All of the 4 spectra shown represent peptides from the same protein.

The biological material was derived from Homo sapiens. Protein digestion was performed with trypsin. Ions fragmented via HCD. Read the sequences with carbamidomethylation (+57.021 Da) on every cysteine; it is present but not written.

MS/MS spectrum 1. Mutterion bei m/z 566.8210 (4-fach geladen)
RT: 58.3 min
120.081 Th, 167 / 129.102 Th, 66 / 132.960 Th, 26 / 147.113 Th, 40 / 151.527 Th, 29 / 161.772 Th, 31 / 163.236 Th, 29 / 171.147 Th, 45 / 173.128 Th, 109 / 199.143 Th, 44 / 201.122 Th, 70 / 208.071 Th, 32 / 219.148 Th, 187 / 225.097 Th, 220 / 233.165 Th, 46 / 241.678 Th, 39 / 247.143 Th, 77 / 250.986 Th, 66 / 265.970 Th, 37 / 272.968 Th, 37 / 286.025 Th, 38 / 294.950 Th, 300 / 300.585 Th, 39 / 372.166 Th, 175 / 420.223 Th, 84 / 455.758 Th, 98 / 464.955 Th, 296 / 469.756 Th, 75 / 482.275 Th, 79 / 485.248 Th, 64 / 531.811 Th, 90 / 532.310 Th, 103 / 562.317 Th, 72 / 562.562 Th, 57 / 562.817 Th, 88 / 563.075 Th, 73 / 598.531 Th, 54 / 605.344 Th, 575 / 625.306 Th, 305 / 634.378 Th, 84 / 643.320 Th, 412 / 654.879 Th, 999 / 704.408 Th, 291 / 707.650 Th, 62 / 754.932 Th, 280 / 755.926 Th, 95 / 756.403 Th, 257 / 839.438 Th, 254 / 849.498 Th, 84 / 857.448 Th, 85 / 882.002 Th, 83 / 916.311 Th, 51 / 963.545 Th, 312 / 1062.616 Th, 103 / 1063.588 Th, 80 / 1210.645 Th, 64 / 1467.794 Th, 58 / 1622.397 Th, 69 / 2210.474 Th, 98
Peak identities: 120.081 -> F immonium, 129.102 -> y1-H2O, 147.113 -> y1, 171.147 -> int(VV-CO), 173.128 -> int(IS-CO), 199.143 -> int(VV), 201.122 -> int(IS), 219.148 -> int(VF-CO), 225.097 -> b2, 247.143 -> int(VF), 372.166 -> b3, 420.223 -> b8-H2O(2+), 469.756 -> b9-H2O(2+), 482.275 -> y9(2+), 485.248 -> b4, 531.811 -> y10(2+), 532.310 -> y10(2+) M+1, 562.317 -> parent-H2O(4+), 562.562 -> parent-NH3(4+), 562.817 -> parent-NH3(4+) M+1, 605.344 -> y11(2+), 625.306 -> b6-H2O, 634.378 -> y6, 643.320 -> b6, 654.879 -> y12(2+), 704.408 -> y13(2+), 754.932 -> y14(2+), 756.403 -> b7, 839.438 -> b8-H2O, 849.498 -> y8, 857.448 -> b8, 882.002 -> y17-NH3(2+), 963.545 -> y9, 1062.616 -> y10
Ranking:
1. SHFISALTVVFVNSKSLSSLK (prob. 99%)

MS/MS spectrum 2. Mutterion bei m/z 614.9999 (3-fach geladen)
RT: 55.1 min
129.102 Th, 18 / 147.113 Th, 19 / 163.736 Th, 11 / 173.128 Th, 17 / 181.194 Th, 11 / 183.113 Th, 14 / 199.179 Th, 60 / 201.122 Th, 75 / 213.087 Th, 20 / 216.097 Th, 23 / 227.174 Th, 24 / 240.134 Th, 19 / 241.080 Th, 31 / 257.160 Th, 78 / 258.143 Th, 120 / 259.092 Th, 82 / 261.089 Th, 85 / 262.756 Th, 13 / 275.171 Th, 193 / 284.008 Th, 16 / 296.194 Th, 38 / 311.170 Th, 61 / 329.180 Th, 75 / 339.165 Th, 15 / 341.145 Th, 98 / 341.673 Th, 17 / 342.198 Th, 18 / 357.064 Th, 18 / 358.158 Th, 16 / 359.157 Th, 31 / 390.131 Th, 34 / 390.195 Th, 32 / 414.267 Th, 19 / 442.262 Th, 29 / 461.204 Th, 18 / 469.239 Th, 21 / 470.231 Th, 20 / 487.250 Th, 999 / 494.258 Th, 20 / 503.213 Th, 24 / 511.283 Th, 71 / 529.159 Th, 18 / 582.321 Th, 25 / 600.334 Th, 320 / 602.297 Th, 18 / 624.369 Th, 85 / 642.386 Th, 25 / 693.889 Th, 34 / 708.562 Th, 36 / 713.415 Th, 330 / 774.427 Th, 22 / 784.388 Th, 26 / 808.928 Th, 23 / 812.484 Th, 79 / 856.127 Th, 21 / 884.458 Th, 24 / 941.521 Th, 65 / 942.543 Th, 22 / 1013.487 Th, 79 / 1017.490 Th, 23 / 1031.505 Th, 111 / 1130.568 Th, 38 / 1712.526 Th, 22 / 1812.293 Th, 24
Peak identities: 129.102 -> y1-H2O, 147.113 -> y1, 173.128 -> a2, 183.113 -> b2-H2O, 199.179 -> int(LI-CO), 201.122 -> b2, 213.087 -> int(PD), 216.097 -> int(SQ), 227.174 -> int(LI), 241.080 -> int(EE-H2O), 257.160 -> y2-H2O, 258.143 -> y2-NH3, 259.092 -> int(EE), 261.089 -> int(ME), 275.171 -> y2, 311.170 -> b3-H2O, 329.180 -> b3, 341.145 -> int(PDQ), 342.198 -> int(EVL), 358.158 -> int(EEV), 390.131 -> int(MEE), 390.195 -> y3, 414.267 -> a4, 442.262 -> b4, 461.204 -> int(SIME), 469.239 -> y4-H2O, 487.250 -> y4, 503.213 -> int(IMEE), 511.283 -> b5-H2O, 582.321 -> y5-H2O, 600.334 -> y5, 624.369 -> b6-H2O, 642.386 -> b6, 713.415 -> y6, 812.484 -> y7, 884.458 -> b8-H2O, 941.521 -> y8, 1013.487 -> b9-H2O, 1031.505 -> b9, 1130.568 -> b10
Ranking:
1. LSQLSIMEEVLIPDQK (prob. 99%)

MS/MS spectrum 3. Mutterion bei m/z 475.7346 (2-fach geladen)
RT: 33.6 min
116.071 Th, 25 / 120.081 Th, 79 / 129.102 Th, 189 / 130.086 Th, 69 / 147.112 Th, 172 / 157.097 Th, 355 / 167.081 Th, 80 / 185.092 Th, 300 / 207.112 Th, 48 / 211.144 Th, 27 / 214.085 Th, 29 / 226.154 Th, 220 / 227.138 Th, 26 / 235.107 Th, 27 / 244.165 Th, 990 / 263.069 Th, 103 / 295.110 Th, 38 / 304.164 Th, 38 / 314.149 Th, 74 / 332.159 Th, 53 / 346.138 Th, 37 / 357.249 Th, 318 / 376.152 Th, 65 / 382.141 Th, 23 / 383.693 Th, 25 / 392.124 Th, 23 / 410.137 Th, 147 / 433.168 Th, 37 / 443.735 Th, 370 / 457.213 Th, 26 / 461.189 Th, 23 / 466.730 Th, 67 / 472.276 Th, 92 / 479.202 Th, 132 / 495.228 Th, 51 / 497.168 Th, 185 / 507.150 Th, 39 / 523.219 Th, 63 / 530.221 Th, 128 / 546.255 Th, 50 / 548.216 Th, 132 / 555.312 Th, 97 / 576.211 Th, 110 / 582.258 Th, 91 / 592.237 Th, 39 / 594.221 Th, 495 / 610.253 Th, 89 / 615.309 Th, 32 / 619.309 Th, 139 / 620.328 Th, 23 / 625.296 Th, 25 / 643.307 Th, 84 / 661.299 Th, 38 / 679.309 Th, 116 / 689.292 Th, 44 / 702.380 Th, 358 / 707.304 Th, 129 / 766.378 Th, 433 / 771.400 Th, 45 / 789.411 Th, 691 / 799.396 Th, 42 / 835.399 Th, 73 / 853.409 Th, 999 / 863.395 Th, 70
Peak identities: 120.081 -> F immonium, 129.102 -> y1-H2O, 130.086 -> y1-NH3, 147.112 -> y1, 157.097 -> a2, 167.081 -> b2-H2O, 185.092 -> b2, 207.112 -> int(SF-CO), 211.144 -> int(LP), 226.154 -> y2-H2O, 227.138 -> y2-NH3, 235.107 -> int(SF), 244.165 -> y2, 263.069 -> int(M(+15.99)D), 295.110 -> int(FM(+15.99)), 304.164 -> a3, 314.149 -> b3-H2O, 332.159 -> b3, 357.249 -> y3, 376.152 -> int(M(+15.99)DL), 382.141 -> int(SFM(+15.99)), 383.693 -> y6(2+), 410.137 -> int(FM(+15.99)D), 443.735 -> parent-CH4SO(2+), 466.730 -> parent-H2O(2+), 472.276 -> y4, 497.168 -> int(SFM(+15.99)D), 523.219 -> int(FM(+15.99)DL), 530.221 -> b5-CH4SO, 555.312 -> y5-CH4SO, 576.211 -> b5-H2O, 594.221 -> b5, 619.309 -> y5, 643.307 -> b6-CH4SO, 679.309 -> a6, 689.292 -> b6-H2O, 702.380 -> y6-CH4SO, 707.304 -> b6, 766.378 -> y6, 789.411 -> y7-CH4SO, 835.399 -> y7-H2O, 853.409 -> y7
Ranking:
1. PSFM(+15.99)DLPK (prob. 99%)

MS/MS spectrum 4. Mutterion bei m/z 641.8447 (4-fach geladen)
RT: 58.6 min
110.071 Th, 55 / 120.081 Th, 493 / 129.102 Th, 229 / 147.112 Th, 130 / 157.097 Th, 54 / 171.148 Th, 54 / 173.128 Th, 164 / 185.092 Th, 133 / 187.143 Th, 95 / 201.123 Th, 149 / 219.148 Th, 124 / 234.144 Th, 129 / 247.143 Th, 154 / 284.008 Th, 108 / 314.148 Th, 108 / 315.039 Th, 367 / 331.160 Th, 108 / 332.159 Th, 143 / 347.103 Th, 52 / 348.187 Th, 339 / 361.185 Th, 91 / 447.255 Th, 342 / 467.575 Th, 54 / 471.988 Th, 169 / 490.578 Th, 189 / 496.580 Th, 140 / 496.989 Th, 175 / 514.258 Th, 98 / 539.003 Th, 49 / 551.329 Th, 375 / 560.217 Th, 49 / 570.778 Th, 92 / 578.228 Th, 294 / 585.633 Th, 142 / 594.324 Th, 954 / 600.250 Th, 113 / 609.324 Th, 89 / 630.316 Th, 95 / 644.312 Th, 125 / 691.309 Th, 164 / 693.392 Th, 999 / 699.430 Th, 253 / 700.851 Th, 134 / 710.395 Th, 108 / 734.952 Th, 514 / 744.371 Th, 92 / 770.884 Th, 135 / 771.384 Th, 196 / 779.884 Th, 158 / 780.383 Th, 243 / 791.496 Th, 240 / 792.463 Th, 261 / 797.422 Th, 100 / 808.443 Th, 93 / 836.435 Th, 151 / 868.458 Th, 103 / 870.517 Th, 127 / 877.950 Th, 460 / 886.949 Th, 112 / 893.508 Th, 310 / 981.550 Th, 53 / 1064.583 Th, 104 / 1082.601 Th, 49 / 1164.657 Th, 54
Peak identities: 110.071 -> H immonium, 120.081 -> F immonium, 129.102 -> y1-H2O, 147.112 -> y1, 157.097 -> a2, 173.128 -> int(IS-CO), 185.092 -> b2, 201.123 -> int(IS), 219.148 -> int(VF-CO), 234.144 -> y2, 247.143 -> int(VF), 314.148 -> b3-H2O, 331.160 -> y3-NH3, 332.159 -> b3, 348.187 -> y3, 361.185 -> int(FVN), 447.255 -> y4, 467.575 -> b12(3+), 496.580 -> b13(3+), 560.217 -> b5-H2O, 570.778 -> b10(2+), 578.228 -> b5, 594.324 -> y5, 644.312 -> b11(2+), 691.309 -> b6, 693.392 -> y6, 700.851 -> b12(2+), 710.395 -> int(PKSHFI), 744.371 -> b13(2+), 770.884 -> b14-H2O(2+), 771.384 -> b14-NH3(2+), 779.884 -> b14(2+), 780.383 -> b14(2+) M+1, 792.463 -> y7, 836.435 -> b15(2+), 877.950 -> b16-H2O(2+), 886.949 -> b16(2+), 893.508 -> y8, 1164.657 -> y11
Ranking:
1. PSFMDLPKSHFISALTVVFVNSK (prob. 99%)

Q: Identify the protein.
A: F-box/LRR-repeat protein 3 (FBXL3, Q9UKT7).

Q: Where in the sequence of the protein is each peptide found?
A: PSFMDLPK (150-157), PSFMDLPKSHFISALTVVFVNSK (150-172), SHFISALTVVFVNSKSLSSLK (158-178), LSQLSIMEEVLIPDQK (387-402).

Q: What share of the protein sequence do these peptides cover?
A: The peptides cover 45 of the 428 residues, i.e. 11%.